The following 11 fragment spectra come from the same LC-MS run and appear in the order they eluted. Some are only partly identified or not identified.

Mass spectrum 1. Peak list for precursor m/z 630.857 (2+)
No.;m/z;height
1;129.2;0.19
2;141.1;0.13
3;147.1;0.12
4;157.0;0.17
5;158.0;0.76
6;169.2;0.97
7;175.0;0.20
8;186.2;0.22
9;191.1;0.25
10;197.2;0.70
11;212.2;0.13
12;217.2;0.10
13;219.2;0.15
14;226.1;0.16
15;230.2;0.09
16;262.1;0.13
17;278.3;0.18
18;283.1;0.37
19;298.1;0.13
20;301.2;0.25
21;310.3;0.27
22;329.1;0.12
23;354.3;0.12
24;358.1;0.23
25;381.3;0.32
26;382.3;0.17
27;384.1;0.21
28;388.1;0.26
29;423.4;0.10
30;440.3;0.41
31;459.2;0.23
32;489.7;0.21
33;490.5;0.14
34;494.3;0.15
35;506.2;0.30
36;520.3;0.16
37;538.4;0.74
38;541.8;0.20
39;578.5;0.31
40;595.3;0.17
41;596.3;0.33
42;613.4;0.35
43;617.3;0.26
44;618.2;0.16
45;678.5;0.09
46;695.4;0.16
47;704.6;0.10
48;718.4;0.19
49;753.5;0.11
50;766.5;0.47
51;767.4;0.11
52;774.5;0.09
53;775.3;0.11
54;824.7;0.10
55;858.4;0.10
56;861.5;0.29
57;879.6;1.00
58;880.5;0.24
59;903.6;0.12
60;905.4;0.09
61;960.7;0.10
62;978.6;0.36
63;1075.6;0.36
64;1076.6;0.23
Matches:
1. NAPVLAVHTGPGK | 99%
Bonds covered: 10 of 12
Measured neutral mass: 1259.699 Da
Labelled peaks: 129.2 y(1)-H2O, 147.1 y(1), 158.0 a(2), 186.2 b(2) or y(2)-H2O, 283.1 b(3), 301.2 y(3), 440.3 y(9)^2+, 459.2 y(5), 538.4 y(11)^2+, 596.3 y(6), 695.4 y(7), 766.5 y(8), 767.4 y(8) 13C, 774.5 a(8), 861.5 y(9)-H2O, 879.6 y(9), 880.5 y(9) 13C, 903.6 b(9), 978.6 y(10), 1075.6 y(11), 1076.6 y(11) 13C

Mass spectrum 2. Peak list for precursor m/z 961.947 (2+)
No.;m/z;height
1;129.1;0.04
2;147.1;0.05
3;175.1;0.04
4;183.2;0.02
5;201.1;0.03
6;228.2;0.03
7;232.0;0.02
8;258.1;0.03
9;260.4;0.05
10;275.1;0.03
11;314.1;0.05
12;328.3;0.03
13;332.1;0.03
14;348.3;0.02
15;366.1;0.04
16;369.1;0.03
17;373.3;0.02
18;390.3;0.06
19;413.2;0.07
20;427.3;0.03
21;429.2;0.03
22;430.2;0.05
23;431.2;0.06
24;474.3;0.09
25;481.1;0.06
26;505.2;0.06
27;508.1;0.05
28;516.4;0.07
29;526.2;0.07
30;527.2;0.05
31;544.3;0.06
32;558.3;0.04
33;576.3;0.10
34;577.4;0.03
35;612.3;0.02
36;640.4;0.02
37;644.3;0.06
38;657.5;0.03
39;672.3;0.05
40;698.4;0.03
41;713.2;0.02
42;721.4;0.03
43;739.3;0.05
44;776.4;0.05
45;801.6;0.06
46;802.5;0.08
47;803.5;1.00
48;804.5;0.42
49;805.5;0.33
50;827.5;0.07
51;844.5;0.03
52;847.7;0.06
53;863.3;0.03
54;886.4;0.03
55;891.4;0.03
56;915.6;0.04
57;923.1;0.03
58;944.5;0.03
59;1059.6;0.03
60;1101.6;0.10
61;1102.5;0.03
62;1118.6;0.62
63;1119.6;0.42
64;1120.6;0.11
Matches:
1. DNMLEFC(+57.02)DPEIVEALK | 65%
Measured neutral mass: 1921.879 Da
Labelled peaks: 260.4 y(2), 474.3 b(4), 801.6 y(7)

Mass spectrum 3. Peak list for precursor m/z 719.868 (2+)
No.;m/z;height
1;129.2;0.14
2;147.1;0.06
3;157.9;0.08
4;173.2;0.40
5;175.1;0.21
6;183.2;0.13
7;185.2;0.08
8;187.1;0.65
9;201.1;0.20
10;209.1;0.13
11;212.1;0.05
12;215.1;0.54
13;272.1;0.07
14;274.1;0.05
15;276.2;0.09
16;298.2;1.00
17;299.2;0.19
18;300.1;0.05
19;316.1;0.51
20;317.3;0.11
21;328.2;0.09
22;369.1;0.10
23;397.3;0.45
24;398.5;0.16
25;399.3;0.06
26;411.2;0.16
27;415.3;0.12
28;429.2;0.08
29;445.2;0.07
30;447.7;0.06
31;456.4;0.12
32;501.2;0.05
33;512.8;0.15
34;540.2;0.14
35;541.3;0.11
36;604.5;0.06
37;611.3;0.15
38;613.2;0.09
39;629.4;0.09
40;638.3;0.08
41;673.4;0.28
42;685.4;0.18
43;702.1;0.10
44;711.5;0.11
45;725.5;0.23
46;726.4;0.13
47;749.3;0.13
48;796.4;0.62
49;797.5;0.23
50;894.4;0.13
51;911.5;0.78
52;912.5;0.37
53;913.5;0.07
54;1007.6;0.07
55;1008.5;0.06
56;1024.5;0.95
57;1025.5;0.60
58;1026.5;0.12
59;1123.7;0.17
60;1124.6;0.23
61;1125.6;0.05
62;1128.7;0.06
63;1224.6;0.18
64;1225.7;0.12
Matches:
1. DVTVLDANAEHVR | 99%
Bonds covered: 11 of 12
Measured neutral mass: 1437.721 Da
Labelled peaks: 175.1 y(1), 187.1 a(2), 215.1 b(2), 274.1 y(2), 298.2 b(3)-H2O, 316.1 b(3), 397.3 b(4)-H2O, 411.2 y(3), 415.3 b(4), 456.4 y(8)^2+, 512.8 y(9)^2+, 540.2 y(4), 611.3 y(5), 725.5 y(6), 726.4 y(6) 13C, 796.4 y(7), 797.5 y(7) 13C, 894.4 y(8)-NH3, 911.5 y(8), 912.5 y(8) 13C, 1024.5 y(9), 1025.5 y(9) 13C, 1123.7 y(10), 1224.6 y(11), 1225.7 y(11) 13C

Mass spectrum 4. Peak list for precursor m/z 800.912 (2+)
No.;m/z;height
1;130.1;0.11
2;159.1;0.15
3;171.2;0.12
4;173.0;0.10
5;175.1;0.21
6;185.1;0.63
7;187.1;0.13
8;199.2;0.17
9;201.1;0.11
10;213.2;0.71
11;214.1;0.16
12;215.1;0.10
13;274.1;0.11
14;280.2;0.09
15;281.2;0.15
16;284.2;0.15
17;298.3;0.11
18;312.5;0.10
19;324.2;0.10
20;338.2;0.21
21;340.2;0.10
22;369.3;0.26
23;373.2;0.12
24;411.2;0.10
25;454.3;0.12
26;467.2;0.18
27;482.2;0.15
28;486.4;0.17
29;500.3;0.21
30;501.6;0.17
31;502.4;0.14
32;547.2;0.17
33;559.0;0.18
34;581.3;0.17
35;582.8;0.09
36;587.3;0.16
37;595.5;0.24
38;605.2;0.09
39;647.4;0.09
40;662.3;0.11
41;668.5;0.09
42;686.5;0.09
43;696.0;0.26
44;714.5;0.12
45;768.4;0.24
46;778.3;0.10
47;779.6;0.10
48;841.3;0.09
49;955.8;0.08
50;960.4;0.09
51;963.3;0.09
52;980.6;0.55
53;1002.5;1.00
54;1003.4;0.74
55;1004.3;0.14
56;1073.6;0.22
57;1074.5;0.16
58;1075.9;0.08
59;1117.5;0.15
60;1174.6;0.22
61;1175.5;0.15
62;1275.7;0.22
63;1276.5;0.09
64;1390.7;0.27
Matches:
1. IVLTTAPQDDTAAER | 99%
Bonds covered: 8 of 14
Measured neutral mass: 1599.809 Da
Labelled peaks: 175.1 y(1), 185.1 a(2), 213.2 b(2), 298.3 a(3), 500.3 a(5), 547.2 y(5), 581.3 b(6)-H2O, 662.3 y(6), 668.5 a(7), 1002.5 y(9), 1003.4 y(9) 13C, 1073.6 y(10), 1074.5 y(10) 13C, 1174.6 y(11), 1175.5 y(11) 13C, 1275.7 y(12), 1276.5 y(12) 13C

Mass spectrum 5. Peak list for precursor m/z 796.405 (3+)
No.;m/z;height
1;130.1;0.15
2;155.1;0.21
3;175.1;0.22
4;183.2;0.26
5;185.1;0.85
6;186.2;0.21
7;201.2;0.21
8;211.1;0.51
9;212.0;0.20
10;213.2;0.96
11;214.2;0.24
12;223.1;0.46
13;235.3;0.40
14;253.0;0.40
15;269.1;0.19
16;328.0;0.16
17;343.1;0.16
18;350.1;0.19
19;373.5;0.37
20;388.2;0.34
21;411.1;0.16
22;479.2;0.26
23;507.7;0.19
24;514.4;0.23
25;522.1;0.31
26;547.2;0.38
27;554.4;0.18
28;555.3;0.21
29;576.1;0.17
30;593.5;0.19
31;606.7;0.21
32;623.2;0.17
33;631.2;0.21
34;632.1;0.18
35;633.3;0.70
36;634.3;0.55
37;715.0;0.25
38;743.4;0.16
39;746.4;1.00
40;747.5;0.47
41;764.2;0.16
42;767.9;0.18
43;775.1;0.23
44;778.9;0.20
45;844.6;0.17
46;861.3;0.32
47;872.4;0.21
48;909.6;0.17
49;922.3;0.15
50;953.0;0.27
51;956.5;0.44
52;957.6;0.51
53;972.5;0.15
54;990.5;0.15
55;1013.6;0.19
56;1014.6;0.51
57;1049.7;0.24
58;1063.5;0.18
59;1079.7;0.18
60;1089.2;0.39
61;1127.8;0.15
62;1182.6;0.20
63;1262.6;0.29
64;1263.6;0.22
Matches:
1. IVVGDPHDPDTDLGPLISYAHR | 90%
Bonds covered: 7 of 21
Measured neutral mass: 2386.193 Da
Labelled peaks: 175.1 y(1), 185.1 a(2), 213.2 b(2), 631.2 b(12)^2+, 633.3 y(5), 746.4 y(6), 747.5 y(6) 13C, 956.5 y(8), 1013.6 y(9)

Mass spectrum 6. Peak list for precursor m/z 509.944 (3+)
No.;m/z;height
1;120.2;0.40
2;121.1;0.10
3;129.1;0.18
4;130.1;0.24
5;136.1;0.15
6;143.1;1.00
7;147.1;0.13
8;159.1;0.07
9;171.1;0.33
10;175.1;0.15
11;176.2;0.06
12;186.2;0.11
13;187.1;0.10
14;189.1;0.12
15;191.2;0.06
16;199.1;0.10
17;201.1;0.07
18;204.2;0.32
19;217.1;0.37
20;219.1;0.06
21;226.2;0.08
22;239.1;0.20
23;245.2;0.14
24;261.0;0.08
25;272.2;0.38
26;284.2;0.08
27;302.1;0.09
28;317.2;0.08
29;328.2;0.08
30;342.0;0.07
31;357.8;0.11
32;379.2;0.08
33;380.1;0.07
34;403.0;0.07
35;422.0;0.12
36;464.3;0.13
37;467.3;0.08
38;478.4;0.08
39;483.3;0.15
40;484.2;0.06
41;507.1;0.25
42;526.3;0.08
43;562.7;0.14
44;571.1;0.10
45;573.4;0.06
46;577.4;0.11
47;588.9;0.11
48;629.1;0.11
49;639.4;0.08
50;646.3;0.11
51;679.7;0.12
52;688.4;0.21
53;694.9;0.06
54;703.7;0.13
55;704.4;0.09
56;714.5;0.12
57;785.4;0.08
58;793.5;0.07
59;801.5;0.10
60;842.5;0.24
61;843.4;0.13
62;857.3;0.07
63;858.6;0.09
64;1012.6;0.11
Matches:
1. GLTDEGLGAHLFLGK | 99%
Bonds covered: 12 of 14
Measured neutral mass: 1526.810 Da
Labelled peaks: 120.2 imm(F), 129.1 y(1)-H2O, 130.1 y(1)-NH3, 143.1 a(2), 147.1 y(1), 159.1 y(3)^2+, 171.1 b(2), 186.2 y(2)-H2O, 204.2 y(2), 272.2 b(3), 317.2 y(3), 357.8 y(6)^2+, 422.0 y(8)^2+, 464.3 y(4), 467.3 b(10)-H2O^2+, 478.4 y(9)^2+, 507.1 y(10)^2+, 573.4 b(6), 577.4 y(5), 629.1 y(12)^2+, 679.7 y(13)^2+, 714.5 y(6), 785.4 y(7), 842.5 y(8), 843.4 y(8) 13C, 1012.6 y(10)

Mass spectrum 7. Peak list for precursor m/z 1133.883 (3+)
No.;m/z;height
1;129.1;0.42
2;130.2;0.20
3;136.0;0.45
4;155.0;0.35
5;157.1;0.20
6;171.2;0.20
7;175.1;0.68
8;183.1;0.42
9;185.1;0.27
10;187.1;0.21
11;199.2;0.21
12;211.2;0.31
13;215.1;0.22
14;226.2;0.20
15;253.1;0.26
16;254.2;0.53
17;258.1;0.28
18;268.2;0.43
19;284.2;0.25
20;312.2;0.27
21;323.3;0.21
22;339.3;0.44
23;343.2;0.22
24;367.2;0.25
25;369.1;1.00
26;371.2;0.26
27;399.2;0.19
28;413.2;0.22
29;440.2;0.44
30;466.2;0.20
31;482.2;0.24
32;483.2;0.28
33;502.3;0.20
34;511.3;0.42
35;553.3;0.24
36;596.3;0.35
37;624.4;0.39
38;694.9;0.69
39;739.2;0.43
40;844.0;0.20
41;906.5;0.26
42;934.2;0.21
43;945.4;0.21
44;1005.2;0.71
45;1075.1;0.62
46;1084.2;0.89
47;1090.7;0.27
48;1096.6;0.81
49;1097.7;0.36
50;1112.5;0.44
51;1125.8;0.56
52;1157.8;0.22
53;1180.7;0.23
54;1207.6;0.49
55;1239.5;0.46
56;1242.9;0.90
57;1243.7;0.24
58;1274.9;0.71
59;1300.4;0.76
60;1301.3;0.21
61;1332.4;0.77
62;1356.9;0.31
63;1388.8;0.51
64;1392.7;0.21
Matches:
1. LPGVDAALDAYM(+15.99)GTPTSGYDRPIFLGVGMQDR | 90%
Bonds covered: 15 of 31
Measured neutral mass: 3398.627 Da
Labelled peaks: 136.0 imm(Y), 157.1 y(1)-H2O, 175.1 y(1), 183.1 a(2), 211.2 b(2), 268.2 b(3), 367.2 b(4), 482.2 b(5), 553.3 b(6), 624.4 b(7), 694.9 y(12)^2+, 1005.2 y(18)^2+, 1084.2 y(20)^2+, 1096.6 y(31)^3+, 1157.8 y(21)^2+, 1180.7 b(23)-H2O^2+, 1239.5 y(22)^2+, 1274.9 y(23)^2+, 1332.4 y(24)^2+, 1388.8 y(12)

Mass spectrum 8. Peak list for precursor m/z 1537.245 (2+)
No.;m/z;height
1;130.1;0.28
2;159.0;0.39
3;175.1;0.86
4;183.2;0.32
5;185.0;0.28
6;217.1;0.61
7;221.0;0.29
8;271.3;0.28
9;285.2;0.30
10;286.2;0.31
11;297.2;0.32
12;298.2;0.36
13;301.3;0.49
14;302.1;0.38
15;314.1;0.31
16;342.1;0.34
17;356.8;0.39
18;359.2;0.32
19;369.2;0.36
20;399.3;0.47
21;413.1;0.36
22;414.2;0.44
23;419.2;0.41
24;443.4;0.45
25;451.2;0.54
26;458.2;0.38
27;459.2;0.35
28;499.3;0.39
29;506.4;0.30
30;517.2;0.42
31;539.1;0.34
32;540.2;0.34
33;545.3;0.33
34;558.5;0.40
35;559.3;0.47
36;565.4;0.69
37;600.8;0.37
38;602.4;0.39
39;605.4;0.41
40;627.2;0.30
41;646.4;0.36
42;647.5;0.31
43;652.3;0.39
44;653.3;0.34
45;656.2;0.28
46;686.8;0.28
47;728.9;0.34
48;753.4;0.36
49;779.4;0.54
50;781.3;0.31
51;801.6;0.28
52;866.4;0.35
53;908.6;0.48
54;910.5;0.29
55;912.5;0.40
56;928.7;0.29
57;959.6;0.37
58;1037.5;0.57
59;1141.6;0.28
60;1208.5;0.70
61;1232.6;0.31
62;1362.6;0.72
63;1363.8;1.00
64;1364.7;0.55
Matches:
1. ATLGNM(+15.99)SPEFGSTAAIFPIDEETINYLR | 90%
Bonds covered: 9 of 27
Measured neutral mass: 3072.475 Da
Labelled peaks: 175.1 y(1), 271.3 y(2)-NH3, 286.2 b(3), 451.2 y(3), 565.4 y(4), 779.4 y(6), 908.6 y(7), 1037.5 y(8), 1208.5 b(12), 1362.6 y(11)

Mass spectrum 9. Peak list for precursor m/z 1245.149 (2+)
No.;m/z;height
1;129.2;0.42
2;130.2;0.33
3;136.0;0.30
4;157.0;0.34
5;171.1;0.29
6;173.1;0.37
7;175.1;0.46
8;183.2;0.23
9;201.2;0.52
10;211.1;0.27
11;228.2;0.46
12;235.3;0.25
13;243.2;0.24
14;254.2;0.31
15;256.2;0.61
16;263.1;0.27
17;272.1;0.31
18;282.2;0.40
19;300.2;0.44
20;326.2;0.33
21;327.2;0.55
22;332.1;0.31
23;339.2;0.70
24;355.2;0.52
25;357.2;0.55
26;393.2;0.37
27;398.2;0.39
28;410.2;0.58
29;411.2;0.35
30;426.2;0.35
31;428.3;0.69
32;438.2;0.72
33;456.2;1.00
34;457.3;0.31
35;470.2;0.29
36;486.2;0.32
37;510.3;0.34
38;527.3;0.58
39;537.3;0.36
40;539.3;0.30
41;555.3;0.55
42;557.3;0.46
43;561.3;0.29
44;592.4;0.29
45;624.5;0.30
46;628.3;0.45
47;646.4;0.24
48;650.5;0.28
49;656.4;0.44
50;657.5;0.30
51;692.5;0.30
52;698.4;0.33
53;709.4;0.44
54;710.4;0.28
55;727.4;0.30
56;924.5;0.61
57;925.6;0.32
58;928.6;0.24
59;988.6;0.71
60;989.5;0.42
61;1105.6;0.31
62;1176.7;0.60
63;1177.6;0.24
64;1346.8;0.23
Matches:
1. EAVGVVATITPWNYPLQM(+15.99)AVWK | 90%
Bonds covered: 8 of 21
Measured neutral mass: 2488.283 Da
Labelled peaks: 129.2 y(1)-H2O, 136.0 imm(Y), 173.1 a(2), 183.2 b(2)-H2O, 201.2 b(2), 272.1 a(3), 282.2 b(3)-H2O, 300.2 b(3), 339.2 b(4)-H2O, 357.2 b(4), 428.3 a(5), 438.2 b(5)-H2O, 456.2 b(5), 457.3 b(5) 13C, 527.3 a(6), 537.3 b(6)-H2O, 555.3 b(6), 650.5 y(5), 709.4 b(8)-H2O, 727.4 b(8), 988.6 y(8), 989.5 y(8) 13C

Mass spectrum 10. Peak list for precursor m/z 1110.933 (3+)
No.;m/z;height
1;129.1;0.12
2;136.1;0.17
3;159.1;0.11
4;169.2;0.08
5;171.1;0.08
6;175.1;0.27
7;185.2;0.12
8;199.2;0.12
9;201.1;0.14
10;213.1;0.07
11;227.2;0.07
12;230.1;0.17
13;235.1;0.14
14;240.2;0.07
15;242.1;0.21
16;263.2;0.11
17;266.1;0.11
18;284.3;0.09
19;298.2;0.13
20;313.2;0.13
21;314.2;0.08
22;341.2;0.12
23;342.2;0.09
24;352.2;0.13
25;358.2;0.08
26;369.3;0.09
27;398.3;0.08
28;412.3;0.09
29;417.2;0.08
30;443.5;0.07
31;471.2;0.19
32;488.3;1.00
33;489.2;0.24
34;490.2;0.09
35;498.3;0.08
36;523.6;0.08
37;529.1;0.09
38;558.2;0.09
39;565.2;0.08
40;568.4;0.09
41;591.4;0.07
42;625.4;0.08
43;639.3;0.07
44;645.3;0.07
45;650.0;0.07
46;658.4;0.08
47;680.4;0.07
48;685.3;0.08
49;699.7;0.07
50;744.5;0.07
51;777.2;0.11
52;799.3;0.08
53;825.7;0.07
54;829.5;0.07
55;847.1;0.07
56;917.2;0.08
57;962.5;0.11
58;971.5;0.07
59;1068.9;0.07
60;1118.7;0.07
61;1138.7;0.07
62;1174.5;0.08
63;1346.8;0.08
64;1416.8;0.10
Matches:
1. AGLVTSLGFGHVSGLVALVHPEAFIAALDPSER | 90%
Bonds covered: 7 of 32
Measured neutral mass: 3329.777 Da
Labelled peaks: 129.1 b(2), 171.1 b(4)^2+, 175.1 y(1), 242.1 b(3), 313.2 a(4), 341.2 b(4), 471.2 y(4)-NH3, 488.3 y(4), 489.2 y(4) 13C, 625.4 b(7)-NH3, 971.5 y(9), 1118.7 y(10)

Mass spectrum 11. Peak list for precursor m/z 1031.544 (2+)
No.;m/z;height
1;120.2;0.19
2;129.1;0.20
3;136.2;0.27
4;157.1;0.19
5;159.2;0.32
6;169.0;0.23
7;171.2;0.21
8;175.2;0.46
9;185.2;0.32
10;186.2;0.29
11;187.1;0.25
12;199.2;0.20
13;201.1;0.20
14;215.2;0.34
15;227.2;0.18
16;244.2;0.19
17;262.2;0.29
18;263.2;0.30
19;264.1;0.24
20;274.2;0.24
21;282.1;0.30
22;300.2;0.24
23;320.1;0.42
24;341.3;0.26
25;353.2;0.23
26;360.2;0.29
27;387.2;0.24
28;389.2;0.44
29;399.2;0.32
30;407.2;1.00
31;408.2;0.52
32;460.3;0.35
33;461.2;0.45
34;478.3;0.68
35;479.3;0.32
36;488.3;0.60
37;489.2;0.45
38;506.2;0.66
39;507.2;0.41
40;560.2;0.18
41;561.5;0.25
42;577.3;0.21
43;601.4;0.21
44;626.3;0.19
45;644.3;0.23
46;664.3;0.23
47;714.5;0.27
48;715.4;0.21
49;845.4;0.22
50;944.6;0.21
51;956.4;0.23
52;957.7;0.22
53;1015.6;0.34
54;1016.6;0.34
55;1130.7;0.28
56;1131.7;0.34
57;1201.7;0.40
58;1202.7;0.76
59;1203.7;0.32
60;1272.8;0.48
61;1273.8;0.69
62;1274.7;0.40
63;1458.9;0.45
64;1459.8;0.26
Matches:
1. SGFDVVGQAADATELLTLVR | 99%
Bonds covered: 12 of 19
Measured neutral mass: 2061.073 Da
Labelled peaks: 120.2 imm(F), 157.1 y(1)-H2O, 175.2 y(1), 274.2 y(2) or b(3)-H2O, 387.2 y(3), 389.2 b(4)-H2O, 407.2 b(4), 478.3 a(5), 488.3 y(4), 506.2 b(5), 577.3 a(6), 601.4 y(5), 644.3 b(7)-H2O, 714.5 y(6), 944.6 y(8), 1015.6 y(9), 1130.7 y(10), 1201.7 y(11), 1272.8 y(12)

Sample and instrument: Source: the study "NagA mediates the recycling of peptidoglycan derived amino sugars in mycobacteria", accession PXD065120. Sample source (organism): Mycolicibacterium smegmatis. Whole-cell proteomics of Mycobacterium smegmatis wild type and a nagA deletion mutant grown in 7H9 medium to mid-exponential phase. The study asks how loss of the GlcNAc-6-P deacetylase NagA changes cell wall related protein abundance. Sample details: material: whole cells; medium: Middlebrook 7H9; time: mid-exponential phase (OD600 0.8); genotype: wild type. The protein sample was treated with trypsin for digestion. Spectrometer: Orbitrap Fusion. Fragment tolerance: 0.5 m/z.